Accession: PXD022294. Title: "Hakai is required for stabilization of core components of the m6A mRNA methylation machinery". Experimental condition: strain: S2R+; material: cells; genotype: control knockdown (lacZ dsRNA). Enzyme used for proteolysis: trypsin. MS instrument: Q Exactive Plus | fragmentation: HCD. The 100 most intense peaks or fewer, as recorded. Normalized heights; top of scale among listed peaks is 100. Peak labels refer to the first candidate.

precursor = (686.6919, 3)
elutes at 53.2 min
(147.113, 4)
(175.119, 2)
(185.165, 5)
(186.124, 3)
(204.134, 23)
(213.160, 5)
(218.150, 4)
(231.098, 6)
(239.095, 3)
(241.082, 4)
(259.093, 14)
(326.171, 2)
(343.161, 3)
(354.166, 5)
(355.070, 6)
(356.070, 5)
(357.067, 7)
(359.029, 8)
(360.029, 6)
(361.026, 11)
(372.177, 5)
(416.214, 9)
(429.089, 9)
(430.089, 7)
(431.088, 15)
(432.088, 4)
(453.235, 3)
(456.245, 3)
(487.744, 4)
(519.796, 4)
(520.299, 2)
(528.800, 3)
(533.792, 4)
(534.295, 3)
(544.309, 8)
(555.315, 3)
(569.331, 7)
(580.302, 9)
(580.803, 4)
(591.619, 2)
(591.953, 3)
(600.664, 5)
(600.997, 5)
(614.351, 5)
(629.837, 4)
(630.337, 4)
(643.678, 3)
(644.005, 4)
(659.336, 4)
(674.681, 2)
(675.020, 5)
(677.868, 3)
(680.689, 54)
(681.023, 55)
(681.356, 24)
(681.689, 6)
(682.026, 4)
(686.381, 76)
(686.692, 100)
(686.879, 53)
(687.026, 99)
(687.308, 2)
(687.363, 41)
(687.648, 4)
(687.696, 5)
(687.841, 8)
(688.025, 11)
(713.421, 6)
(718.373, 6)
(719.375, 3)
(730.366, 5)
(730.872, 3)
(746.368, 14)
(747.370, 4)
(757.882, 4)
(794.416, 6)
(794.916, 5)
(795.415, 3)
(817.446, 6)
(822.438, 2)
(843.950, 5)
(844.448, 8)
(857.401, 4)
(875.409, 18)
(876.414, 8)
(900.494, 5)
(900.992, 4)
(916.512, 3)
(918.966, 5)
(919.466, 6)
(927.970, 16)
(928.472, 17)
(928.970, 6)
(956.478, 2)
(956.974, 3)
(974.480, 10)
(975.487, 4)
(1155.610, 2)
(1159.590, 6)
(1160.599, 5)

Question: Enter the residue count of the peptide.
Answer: Peptide length = 18 residues.

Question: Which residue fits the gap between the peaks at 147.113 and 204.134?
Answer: Observed 57.021, residue mass 57.021, matched to glycine (G).

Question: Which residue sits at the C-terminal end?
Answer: That is lysine (K).

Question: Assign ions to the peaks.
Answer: 147.113 [y1], 204.134 [y2], 416.214 [y4], 544.309 [y5], 659.336 [y6], 746.368 [y7], 875.409 [y8], 974.480 [y9], 487.744 [y9++], 730.366 [y13++], 794.416 [y14++], 843.950 [y15++], 900.494 [y16++], 600.664 [y16+++], 643.678 [y17+++], 259.093 [b2], 372.177 [b3], 757.882 [b13++], 927.970 [b16++], 956.478 [b17++], 186.124 [y2-H2O], 857.401 [y8-H2O], 241.082 [b2-H2O], 354.166 [b3-H2O], 453.235 [b4-H2O], 533.792 [b9-H2O++], 918.966 [b16-H2O++], 231.098 [a2], 680.689 [parent-H2O+++], 686.692 [parent+++], 185.165 [internal IV-CO], 213.160 [internal IV], 534.295 [b9-H2O++ iso1], 600.997 [y16+++ iso1], 681.023 [parent-H2O+++ iso1], 681.356 [parent-H2O+++ iso2], 681.689 [parent-H2O+++ iso3], 687.026 [parent+++ iso1], 687.363 [parent+++ iso2], 687.696 [parent+++ iso3], 730.872 [y13++ iso1], 747.370 [y7 iso1], 794.916 [y14++ iso1], 795.415 [y14++ iso2], 844.448 [y15++ iso1], 876.414 [y8 iso1], 900.992 [y16++ iso1], 919.466 [b16-H2O++ iso1], 928.472 [b16++ iso1], 928.970 [b16++ iso2], 956.974 [b17++ iso1], 975.487 [y9 iso1]

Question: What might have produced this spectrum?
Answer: EEIVKKEEVVESDKPDGK (0.99)